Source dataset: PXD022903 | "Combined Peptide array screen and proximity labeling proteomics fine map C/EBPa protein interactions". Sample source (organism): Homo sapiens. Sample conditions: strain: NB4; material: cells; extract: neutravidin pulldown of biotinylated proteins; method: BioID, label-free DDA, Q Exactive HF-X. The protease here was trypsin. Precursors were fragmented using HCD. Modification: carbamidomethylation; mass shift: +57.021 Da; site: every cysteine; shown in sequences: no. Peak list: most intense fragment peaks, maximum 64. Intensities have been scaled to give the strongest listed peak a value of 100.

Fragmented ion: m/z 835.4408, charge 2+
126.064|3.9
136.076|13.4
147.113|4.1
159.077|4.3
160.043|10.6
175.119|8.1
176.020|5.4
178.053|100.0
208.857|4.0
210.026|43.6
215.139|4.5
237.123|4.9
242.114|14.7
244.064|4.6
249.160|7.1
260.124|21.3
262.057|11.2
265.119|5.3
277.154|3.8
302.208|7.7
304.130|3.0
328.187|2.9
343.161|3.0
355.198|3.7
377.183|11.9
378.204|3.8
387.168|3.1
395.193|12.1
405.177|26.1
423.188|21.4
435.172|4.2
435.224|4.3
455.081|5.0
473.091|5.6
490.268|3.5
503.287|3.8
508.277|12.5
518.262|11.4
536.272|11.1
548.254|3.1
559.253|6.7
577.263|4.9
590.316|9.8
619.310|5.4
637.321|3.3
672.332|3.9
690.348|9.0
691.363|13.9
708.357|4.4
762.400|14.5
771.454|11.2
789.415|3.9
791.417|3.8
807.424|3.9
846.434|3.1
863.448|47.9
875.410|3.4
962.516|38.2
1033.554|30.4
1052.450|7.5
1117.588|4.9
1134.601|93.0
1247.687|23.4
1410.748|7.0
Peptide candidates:
#1 TGTYITAVTATSNEIK, secure
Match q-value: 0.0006; Source protein: Avidin (AVD, P02701); Protein's organism: Gallus gallus; Termini: one end was not made by the enzyme; Stretches of unproven order: T1-G2, N13-I15
Peak annotations: y11 (1134.601), y8 (863.448), y9 (962.516), y10 (1033.554), b4-H2O (405.177), y12 (1247.687), b4 (423.188), b3 (260.124), b3-H2O (242.114), y7 (762.400), y6 (691.363), imm(Y) (136.076), y10-H2O²⁺ (508.277), a4 (395.193), b5-H2O (518.262), b5 (536.272), y5 (590.316), b7-H2O (690.348), int(YI-CO) (249.160), y13 (1410.748), b6-H2O (619.310), int(TY) (265.119), int(TY-CO) (237.123), int(IT) (215.139), b7 (708.357), b2 (159.077), int(GTYI) (435.224), y1 (147.113), b8-H2O (789.415), b8 (807.424), y4 (503.287), int(TYI) (378.204), int(YI) (277.154), b6 (637.321)